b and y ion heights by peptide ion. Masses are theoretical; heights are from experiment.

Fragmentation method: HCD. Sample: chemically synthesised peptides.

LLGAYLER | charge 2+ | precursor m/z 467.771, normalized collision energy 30
m/z=175.119 y=6 id=y1,
m/z=227.175 y=16 id=b2,
m/z=284.197 y=5 id=b3,
m/z=304.162 y=1 id=y2,
m/z=326.177 y=3 id=y5++,
m/z=355.234 y=1 id=b4,
m/z=411.229 y=10 id=y7++,
m/z=417.246 y=3 id=y3,
m/z=518.297 y=1 id=b5,
m/z=580.309 y=12 id=y4,
m/z=651.346 y=5 id=y5,
m/z=708.367 y=100 id=y6,
m/z=821.452 y=17 id=y7

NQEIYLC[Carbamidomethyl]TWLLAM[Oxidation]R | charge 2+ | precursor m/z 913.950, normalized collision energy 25
m/z=175.119 y=7 id=y1,
m/z=243.109 y=63 id=b2,
m/z=322.154 y=14 id=y2,
m/z=372.151 y=100 id=b3,
m/z=393.191 y=46 id=y3,
m/z=485.235 y=65 id=b4,
m/z=506.276 y=40 id=y4,
m/z=533.762 y=1 id=y8++,
m/z=619.360 y=25 id=y5,
m/z=648.299 y=28 id=b5,
m/z=671.836 y=2 id=y10++,
m/z=761.383 y=21 id=b6,
m/z=792.899 y=2 id=y12++,
m/z=805.439 y=21 id=y6,
m/z=856.929 y=2 id=y13++,
m/z=906.487 y=29 id=y7,
m/z=921.413 y=6 id=b7,
m/z=1022.461 y=4 id=b8,
m/z=1066.517 y=76 id=y8,
m/z=1179.601 y=53 id=y9,
m/z=1208.541 y=5 id=b9,
m/z=1321.625 y=7 id=b10,
m/z=1342.665 y=87 id=y10,
m/z=1434.709 y=3 id=b11,
m/z=1455.749 y=24 id=y11,
m/z=1584.791 y=14 id=y12

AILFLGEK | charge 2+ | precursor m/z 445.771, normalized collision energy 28
m/z=147.113 y=12 id=y1,
m/z=185.128 y=39 id=b2,
m/z=298.213 y=8 id=b3,
m/z=333.177 y=8 id=y3,
m/z=353.710 y=5 id=y6++,
m/z=446.261 y=37 id=y4,
m/z=593.329 y=33 id=y5,
m/z=706.413 y=100 id=y6,
m/z=744.429 y=2 id=b7,
m/z=819.497 y=3 id=y7